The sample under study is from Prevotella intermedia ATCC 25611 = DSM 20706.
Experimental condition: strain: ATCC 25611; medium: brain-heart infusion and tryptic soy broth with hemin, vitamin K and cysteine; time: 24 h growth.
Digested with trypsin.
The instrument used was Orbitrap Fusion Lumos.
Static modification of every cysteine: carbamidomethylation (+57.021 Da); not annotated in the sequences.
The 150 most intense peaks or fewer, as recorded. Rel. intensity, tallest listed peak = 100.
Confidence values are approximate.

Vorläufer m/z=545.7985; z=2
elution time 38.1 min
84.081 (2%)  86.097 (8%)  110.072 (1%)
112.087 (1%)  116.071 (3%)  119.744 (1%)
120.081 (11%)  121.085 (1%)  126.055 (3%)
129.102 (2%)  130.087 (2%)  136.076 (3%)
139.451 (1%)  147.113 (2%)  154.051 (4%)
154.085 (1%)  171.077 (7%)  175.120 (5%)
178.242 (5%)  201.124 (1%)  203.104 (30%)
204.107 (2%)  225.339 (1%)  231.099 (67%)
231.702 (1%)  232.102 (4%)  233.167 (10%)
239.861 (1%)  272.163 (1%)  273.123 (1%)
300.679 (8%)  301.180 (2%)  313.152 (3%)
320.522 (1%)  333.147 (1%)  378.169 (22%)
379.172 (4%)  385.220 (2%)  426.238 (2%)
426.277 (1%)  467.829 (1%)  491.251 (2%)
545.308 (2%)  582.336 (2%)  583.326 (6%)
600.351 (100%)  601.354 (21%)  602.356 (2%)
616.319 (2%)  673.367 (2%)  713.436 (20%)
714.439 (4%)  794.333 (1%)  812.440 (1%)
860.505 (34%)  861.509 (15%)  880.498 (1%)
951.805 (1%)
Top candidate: SE[Methyl]FIPTNLR, 90%
Calculated monoisotopic mass: 1089.5819 Da | Precursor error: +0.5 ppm | Intensity explained: 84% | Bonds covered: 4 of 8
Peak identities: 175.120 (y1); 600.351 (y5); 300.679 (y5^2+); 713.436 (y6); 860.505 (y7); 231.099 (b2); 378.169 (b3); 491.251 (b4); 385.220 (y3-NH3); 582.336 (y5-H2O); 583.326 (y5-NH3); 203.104 (a2); 313.152 (internal PTN); 426.238 (internal IPTN); 86.097 (L/I immonium); 112.087 (R-NH3 immonium); 120.081 (F immonium); 121.085 (F immonium isotope); 204.107 (a2 isotope); 232.102 (b2 isotope); 301.180 (y5^2+ isotope); 379.172 (b3 isotope); 601.354 (y5 isotope); 602.356 (y5 2nd isotope); 714.439 (y6 isotope); 861.509 (y7 isotope)